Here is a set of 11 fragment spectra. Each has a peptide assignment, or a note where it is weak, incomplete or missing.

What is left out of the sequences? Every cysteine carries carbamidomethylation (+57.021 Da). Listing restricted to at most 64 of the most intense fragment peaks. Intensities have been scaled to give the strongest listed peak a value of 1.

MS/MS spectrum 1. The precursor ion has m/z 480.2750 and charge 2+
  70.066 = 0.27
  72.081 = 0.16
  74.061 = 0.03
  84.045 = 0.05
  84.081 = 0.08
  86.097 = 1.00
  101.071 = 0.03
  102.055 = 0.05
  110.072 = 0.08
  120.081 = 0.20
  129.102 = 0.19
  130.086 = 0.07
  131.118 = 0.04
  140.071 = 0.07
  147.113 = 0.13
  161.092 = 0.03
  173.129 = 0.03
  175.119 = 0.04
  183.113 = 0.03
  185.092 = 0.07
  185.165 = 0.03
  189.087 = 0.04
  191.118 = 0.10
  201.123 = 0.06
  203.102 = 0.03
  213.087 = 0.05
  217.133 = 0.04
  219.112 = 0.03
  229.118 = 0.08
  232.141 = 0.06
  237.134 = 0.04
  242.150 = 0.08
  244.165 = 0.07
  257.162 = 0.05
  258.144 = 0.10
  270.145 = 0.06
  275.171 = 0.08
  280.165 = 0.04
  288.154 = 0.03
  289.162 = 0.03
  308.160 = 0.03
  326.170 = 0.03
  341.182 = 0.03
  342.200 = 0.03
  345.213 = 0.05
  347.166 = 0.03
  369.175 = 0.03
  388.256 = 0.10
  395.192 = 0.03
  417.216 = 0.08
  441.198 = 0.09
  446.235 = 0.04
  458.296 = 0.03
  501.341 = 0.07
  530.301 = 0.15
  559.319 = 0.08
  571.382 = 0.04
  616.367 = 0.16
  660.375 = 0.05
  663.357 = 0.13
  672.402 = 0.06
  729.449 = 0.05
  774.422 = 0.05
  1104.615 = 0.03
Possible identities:
#1 ETLDIIQK - 99%
Fragment matches: {"147.113": "y1", "275.171": "y2", "388.256": "y3", "501.341": "y4", "616.367": "y5", "729.449": "y6", "129.102": "y1-18", "130.086": "y1-17", "257.162": "y2-18", "258.144": "y2-17", "213.087": "b2-18", "326.170": "b3-18", "441.198": "b4-18", "102.055": "a1", "203.102": "a2", "342.200": "int(LDI)", "74.061": "immonium T", "84.045": "immonium E-18", "84.081": "immonium K-17", "86.097": "immonium L/I", "101.071": "immonium Q"}

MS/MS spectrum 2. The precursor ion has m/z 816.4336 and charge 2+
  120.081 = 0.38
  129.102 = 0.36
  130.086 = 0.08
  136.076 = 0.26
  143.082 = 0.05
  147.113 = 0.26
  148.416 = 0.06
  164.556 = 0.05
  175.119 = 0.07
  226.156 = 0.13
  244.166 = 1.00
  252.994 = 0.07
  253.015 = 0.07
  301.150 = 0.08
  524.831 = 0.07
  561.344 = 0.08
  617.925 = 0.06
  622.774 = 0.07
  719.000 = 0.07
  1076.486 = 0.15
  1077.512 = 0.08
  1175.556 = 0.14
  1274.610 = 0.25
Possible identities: not identified

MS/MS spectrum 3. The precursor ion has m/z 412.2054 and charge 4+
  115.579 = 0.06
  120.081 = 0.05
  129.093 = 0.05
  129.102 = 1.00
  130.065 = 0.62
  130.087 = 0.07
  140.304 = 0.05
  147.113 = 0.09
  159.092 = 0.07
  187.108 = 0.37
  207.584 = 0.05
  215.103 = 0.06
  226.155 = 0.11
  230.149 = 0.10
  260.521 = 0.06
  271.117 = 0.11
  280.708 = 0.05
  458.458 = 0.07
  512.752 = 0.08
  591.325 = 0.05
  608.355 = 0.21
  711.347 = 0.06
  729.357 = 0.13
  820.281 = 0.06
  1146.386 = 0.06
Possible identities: unassigned

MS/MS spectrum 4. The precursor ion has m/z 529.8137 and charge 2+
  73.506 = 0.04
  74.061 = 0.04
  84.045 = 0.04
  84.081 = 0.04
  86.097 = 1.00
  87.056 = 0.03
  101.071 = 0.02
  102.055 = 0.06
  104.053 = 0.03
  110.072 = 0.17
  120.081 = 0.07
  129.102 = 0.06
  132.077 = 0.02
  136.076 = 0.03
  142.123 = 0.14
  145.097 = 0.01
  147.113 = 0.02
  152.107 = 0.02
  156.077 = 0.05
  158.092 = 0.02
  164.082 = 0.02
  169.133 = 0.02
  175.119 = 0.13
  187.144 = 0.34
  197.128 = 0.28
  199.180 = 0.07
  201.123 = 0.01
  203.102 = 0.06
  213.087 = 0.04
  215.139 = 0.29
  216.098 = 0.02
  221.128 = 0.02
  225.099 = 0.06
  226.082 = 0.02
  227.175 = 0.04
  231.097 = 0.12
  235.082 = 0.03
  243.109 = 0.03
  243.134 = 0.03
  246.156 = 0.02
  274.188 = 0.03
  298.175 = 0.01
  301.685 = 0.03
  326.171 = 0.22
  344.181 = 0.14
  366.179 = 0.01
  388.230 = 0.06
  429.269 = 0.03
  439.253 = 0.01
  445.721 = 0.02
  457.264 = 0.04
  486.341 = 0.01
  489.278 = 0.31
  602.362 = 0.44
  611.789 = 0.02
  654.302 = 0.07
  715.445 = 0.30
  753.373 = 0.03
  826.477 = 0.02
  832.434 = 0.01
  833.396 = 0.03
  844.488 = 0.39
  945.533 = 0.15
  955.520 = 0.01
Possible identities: unknown

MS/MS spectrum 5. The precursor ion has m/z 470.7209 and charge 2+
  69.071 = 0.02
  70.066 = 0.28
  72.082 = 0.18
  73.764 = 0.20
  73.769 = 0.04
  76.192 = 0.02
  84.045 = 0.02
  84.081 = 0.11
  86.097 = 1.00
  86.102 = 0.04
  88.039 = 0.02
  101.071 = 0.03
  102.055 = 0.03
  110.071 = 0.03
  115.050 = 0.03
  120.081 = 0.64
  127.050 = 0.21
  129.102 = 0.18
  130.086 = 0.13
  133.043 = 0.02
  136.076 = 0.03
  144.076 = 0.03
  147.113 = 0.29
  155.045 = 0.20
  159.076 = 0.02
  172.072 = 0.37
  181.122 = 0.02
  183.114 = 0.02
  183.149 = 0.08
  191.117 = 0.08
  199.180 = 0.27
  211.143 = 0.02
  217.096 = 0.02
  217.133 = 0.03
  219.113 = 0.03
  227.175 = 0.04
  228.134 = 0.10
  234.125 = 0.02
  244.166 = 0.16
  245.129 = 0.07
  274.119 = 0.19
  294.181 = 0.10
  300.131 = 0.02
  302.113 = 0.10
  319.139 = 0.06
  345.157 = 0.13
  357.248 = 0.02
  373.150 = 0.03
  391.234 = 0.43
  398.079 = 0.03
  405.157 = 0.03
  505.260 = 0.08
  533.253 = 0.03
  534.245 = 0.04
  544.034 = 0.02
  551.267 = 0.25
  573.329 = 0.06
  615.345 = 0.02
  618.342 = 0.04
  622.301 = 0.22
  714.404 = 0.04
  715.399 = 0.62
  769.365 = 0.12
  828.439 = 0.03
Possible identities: unassigned

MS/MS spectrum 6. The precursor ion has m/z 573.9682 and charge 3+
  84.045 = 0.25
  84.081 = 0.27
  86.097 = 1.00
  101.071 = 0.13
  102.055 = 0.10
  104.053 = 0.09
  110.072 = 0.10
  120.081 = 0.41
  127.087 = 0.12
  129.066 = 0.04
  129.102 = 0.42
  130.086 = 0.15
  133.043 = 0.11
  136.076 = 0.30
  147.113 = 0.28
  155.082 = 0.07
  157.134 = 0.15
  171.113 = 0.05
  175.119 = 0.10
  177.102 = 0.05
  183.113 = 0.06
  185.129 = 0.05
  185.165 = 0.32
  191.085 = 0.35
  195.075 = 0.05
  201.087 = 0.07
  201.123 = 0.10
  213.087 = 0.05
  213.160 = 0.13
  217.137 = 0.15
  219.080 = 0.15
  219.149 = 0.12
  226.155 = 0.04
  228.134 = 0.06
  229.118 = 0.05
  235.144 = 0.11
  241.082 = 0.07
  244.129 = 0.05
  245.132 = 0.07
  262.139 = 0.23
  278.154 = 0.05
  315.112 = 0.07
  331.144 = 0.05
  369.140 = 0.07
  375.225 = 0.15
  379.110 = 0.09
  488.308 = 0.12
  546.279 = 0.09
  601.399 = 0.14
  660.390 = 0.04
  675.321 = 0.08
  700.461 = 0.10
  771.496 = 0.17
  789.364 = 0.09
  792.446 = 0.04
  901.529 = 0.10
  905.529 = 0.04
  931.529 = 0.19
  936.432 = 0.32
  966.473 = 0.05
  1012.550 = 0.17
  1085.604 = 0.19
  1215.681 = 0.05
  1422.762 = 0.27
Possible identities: no confident match

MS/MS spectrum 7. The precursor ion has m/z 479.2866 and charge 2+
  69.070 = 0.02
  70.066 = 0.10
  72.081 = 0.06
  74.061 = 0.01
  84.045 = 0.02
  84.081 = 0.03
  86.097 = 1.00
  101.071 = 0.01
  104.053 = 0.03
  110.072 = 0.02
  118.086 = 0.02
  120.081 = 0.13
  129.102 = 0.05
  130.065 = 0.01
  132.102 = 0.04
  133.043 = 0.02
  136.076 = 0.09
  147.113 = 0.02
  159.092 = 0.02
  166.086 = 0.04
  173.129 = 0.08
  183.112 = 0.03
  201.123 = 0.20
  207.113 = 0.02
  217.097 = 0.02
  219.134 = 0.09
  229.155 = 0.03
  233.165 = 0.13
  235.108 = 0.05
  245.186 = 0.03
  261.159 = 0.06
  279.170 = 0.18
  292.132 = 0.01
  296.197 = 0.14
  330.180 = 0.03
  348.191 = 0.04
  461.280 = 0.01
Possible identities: no reliable match

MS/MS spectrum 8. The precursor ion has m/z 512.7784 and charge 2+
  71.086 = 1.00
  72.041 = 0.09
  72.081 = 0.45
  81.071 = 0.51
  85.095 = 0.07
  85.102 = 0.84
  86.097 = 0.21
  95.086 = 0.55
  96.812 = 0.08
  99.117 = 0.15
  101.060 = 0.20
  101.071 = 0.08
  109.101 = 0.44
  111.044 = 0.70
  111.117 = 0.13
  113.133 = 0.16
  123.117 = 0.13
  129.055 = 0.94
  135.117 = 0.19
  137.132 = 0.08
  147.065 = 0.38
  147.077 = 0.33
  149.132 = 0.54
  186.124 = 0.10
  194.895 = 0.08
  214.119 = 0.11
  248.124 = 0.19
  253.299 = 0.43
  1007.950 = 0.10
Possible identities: unidentified

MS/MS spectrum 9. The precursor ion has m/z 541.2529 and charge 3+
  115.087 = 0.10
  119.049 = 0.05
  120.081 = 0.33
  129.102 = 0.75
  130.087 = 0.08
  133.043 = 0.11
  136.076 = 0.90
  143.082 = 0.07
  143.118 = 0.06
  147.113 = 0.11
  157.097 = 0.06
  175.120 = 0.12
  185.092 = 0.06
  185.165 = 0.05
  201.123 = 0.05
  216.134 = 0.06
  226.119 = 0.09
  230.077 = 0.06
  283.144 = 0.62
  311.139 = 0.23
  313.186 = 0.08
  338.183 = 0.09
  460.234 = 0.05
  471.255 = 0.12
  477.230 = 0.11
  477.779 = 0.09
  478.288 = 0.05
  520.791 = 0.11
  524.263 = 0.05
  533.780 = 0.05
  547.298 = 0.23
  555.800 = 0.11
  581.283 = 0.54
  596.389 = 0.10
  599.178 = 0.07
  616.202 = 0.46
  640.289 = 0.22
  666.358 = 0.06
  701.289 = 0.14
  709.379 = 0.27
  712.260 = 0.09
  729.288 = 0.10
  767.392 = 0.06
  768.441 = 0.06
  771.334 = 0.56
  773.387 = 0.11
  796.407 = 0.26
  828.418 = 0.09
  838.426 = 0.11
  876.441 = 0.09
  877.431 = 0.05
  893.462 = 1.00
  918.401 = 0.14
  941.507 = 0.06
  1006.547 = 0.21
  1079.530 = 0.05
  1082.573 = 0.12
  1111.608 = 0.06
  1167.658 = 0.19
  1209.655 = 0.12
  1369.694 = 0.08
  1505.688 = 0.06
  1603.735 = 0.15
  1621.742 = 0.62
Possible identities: not identified

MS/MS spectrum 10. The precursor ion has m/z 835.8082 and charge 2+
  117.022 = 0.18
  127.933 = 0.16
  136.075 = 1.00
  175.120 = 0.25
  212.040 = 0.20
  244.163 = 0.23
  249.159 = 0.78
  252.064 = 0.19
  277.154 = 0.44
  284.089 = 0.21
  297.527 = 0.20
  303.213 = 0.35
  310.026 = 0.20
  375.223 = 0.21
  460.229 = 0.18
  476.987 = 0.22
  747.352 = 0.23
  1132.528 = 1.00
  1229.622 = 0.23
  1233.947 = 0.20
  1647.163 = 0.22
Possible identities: unknown

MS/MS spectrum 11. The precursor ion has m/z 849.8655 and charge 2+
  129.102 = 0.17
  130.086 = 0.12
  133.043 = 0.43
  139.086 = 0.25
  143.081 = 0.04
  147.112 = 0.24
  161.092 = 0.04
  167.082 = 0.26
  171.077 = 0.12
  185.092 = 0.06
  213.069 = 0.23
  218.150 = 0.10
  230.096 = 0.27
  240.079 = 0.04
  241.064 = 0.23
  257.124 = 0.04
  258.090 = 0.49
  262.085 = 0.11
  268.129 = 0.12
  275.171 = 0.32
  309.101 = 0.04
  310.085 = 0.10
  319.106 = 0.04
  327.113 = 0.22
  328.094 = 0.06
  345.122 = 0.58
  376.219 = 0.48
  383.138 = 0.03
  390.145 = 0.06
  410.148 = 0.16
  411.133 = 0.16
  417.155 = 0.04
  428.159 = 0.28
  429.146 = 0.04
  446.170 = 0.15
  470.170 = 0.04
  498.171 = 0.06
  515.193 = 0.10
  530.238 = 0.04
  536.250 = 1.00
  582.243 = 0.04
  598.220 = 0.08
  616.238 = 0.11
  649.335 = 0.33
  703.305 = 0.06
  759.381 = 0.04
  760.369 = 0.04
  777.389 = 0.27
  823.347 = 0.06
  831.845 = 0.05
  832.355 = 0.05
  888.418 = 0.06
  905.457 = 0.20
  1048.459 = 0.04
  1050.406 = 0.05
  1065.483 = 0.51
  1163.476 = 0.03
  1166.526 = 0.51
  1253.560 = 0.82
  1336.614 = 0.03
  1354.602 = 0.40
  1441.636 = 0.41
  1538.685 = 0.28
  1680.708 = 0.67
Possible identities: no peptide assigned

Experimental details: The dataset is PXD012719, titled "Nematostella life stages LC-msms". organism=Nematostella vectensis. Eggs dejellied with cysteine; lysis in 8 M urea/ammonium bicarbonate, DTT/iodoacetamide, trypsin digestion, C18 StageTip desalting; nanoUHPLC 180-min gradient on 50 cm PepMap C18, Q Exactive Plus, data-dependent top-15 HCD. Proteins were proteolysed with trypsin. Fragment m/z values are singly charged equivalents where a charge could be assigned, and as recorded otherwise.